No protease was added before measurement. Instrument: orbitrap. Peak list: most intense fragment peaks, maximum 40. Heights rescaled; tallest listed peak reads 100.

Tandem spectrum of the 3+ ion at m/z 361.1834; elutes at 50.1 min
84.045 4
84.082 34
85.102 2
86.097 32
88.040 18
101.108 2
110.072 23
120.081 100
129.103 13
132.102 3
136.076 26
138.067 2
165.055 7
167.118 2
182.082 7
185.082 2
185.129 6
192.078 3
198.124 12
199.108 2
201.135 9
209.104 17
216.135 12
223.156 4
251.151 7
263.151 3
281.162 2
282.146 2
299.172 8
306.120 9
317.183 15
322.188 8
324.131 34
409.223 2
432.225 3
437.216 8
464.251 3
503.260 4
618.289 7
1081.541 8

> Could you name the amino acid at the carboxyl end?
Residue: tyrosine (Y).

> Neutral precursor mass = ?
The value is 1080.528 Da, the product of (m/z − 1.00728) and 3.

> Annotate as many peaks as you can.
182.082 -> y1; 432.225 -> y3; 503.260 -> y4; 618.289 -> y5; 216.135 -> b2; 317.183 -> b3; 464.251 -> b4; 198.124 -> b2-H2O; 199.108 -> b2-NH3; 299.172 -> b3-H2O; 101.108 -> a1; 1081.541 -> parent; 209.104 -> internal AH; 223.156 -> internal HI-CO; 251.151 -> internal HI; 322.188 -> internal AHI; 324.131 -> internal DAH; 437.216 -> internal DAHI; 84.082 -> K-NH3 immonium; 86.097 -> L/I immonium; 88.040 -> D immonium; 110.072 -> H immonium; 120.081 -> F immonium; 136.076 -> Y immonium

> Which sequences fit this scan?
KSTFDAHIY
Confidence: very high

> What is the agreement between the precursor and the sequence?
Theoretical m/z 361.1819; mass error +4.0 ppm.